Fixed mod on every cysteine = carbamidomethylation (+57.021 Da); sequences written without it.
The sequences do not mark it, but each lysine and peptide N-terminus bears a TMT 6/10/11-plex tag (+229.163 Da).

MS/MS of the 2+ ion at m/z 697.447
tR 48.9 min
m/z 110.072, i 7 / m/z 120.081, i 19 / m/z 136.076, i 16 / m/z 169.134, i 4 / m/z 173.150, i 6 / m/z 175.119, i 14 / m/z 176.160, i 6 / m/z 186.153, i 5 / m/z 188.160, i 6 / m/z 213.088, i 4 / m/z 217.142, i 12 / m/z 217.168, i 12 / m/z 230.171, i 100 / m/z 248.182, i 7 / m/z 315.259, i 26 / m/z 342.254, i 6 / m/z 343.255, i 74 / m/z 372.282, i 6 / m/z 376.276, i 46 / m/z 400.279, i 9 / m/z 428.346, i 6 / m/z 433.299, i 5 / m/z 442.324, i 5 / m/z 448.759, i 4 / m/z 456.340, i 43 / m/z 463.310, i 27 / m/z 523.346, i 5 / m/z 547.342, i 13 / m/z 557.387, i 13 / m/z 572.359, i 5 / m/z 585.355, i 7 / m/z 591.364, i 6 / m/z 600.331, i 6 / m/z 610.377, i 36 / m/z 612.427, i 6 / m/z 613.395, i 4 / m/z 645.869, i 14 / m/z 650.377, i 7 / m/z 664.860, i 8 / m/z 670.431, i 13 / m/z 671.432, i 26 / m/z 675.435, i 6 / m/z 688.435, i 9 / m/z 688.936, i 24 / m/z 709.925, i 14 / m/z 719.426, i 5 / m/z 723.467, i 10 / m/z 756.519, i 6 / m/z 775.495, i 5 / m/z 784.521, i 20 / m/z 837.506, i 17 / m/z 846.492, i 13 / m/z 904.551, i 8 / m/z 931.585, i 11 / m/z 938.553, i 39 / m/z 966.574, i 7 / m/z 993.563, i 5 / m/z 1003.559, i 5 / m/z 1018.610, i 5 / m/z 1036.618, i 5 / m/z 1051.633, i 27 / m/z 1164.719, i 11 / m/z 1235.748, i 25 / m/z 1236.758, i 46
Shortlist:
#1 LITNIFSK 99%
PTMs: only the fixed ones; Cleavages seen: 7 of 7; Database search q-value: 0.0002; Taxon: Rattus norvegicus; Observed mass: 1392.879 Da; Order taken from the database: none
Annotation:
| m/z | ion |
|---|---|
| 120.081 | imm. F |
| 230.171 | whole tag |
| 315.259 | a1 |
| 343.255 | b1 |
| 376.276 | y1 |
| 428.346 | a2 |
| 456.340 | b2 |
| 463.310 | y2 |
| 557.387 | b3 |
| 610.377 | y3 |
| 671.432 | b4 |
| 688.435 | parent-18^2+ |
| 688.936 | parent-17^2+ |
| 723.467 | y4 |
| 756.519 | a5 |
| 784.521 | b5 |
| 837.506 | y5 |
| 931.585 | b6 |
| 938.553 | y6 |
| 1018.610 | b7 |
| 1051.633 | y7 |

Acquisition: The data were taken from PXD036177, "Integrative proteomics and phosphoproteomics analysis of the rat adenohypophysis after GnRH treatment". The material is from Rattus norvegicus. Conditions of this sample: material: adenohypophysis; multiplexed conditions: negative control and GnRH (gonadorelin) treated. Digestion: trypsin. The spectra come from Q Exactive HF, and fragmentation was by HCD.